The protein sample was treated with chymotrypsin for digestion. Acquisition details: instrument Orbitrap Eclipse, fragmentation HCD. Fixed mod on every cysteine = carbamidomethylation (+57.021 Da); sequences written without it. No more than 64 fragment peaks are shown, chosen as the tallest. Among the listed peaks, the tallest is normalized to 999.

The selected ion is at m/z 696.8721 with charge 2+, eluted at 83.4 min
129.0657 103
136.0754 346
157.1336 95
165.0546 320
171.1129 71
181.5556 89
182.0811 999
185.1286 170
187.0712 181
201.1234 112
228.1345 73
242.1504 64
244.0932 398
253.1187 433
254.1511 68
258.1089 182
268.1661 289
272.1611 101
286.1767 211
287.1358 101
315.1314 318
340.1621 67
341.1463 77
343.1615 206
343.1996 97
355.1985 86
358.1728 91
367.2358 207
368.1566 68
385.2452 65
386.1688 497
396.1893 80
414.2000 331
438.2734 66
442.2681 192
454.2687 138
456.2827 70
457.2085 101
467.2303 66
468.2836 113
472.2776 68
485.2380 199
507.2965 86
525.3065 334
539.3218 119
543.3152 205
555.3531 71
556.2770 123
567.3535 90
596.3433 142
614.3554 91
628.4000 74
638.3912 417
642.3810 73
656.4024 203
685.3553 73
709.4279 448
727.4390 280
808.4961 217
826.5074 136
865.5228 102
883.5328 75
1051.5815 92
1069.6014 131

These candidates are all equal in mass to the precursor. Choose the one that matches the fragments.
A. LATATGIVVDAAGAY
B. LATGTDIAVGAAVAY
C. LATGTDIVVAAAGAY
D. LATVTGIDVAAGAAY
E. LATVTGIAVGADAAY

E, LATVTGIAVGADAAY. For the b and y ions, the match counts are 6 for A, 5 for B, 5 for C, 8 for D and 11 for E.

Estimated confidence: 99%
Matched peaks:
  129.07 internal GA
  136.08 Imm-Y
  157.13 a2
  171.11 internal GI
  182.08 y1
  185.13 b2
  187.07 internal AD
  201.12 internal TV
  228.13 internal AVG
  242.15 internal GIA
  244.09 internal GAD
  253.12 y2
  254.15 internal ATV-H2O
  258.11 internal ADA
  268.17 b3-H2O
  272.16 internal ATV
  286.18 b3
  315.13 internal GADA
  343.16 internal VGAD
  343.20 internal TGIA
  367.24 b4-H2O
  385.25 b4
  468.28 b5-H2O
  525.31 b6-H2O
  543.32 b6
  628.40 a7
  638.39 b7-H2O
  656.40 b7
  709.43 b8-H2O
  727.44 b8
  808.50 b9-H2O
  826.51 b9
  865.52 b10-H2O
  883.53 b10
  1051.58 b12-H2O
  1069.60 b12